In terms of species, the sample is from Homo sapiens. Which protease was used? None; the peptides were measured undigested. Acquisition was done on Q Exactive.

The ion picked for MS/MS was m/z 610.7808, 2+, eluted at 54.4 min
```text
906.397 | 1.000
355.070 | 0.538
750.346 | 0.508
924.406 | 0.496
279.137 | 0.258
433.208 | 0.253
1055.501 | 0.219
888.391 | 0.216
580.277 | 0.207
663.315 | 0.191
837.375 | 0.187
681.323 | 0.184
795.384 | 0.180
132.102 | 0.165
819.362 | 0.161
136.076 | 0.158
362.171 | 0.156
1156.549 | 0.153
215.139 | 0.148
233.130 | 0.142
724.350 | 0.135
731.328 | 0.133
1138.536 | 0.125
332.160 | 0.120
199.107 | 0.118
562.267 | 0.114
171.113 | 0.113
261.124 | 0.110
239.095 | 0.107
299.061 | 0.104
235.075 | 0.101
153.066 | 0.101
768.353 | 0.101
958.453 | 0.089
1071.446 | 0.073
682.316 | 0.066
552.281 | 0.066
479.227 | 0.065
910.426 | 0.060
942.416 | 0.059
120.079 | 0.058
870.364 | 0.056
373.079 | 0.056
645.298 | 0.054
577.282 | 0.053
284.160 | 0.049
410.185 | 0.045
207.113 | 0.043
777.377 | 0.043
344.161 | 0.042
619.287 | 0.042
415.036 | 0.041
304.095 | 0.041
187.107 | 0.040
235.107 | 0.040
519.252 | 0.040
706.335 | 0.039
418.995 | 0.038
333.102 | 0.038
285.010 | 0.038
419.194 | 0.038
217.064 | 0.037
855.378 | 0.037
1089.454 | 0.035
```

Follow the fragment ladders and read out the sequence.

Precursor neutral mass is 1219.547 Da (m/z 610.7808, charge state 2+).

b series, N-terminal residue first, counted from a proton (1.007):
b2 199.107: +198.100 = a gap consistent with P + T
b3 362.171: +163.064 = Y
b4 433.208: +71.037 = A
b5 580.277: +147.069 = F
b6 681.323: +101.046 = T
b7 768.353: +87.030 = S
b9 942.416: +174.063 = a gap consistent with A + C, or S + S
b10 1089.454: +147.038 = M(+15.99)
Spacing between the final b ion and MH+ minus water: 113.09 = L/I

So far the sequence reads {198.100}YAFTS{174.063}M[Oxidation]L, with masses in place of the unread parts. L is written for L/I.

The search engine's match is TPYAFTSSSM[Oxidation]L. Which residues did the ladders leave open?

TP accounts for the 198.100 gap (calc. 198.100).
SS accounts for the 174.063 gap (calc. 174.064).
Peptide mass: 1219.543 Da (calculated).

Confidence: fairly high, 95%
Assigned peaks: 132.10 (y1) | 279.14 (y2) | 199.11 (b2) | 362.17 (b3) | 433.21 (b4) | 580.28 (b5) | 681.32 (b6) | 768.35 (b7) | 942.42 (b9) | 1089.45 (b10) | 215.14 (y2-CH4SO) | 577.28 (y6-CH4SO) | 724.35 (y7-CH4SO) | 795.38 (y8-CH4SO) | 958.45 (y9-CH4SO) | 1055.50 (y10-CH4SO) | 344.16 (b3-H2O) | 562.27 (b5-H2O) | 663.32 (b6-H2O) | 750.35 (b7-H2O) | 837.38 (b8-H2O) | 924.41 (b9-H2O) | 1071.45 (b10-H2O) | 171.11 (a2) | 552.28 (a5) | 207.11 (int(YA-CO)) | 217.06 (int(SM[Oxidation]-H2O)) | 233.13 (int(PY-CO)) | 235.08 (int(SM[Oxidation])) | 235.11 (int(YA)) | 261.12 (int(PY)) | 332.16 (int(PYA)) | 479.23 (int(PYAF)) | 120.08 (imm(F)) | 136.08 (imm(Y))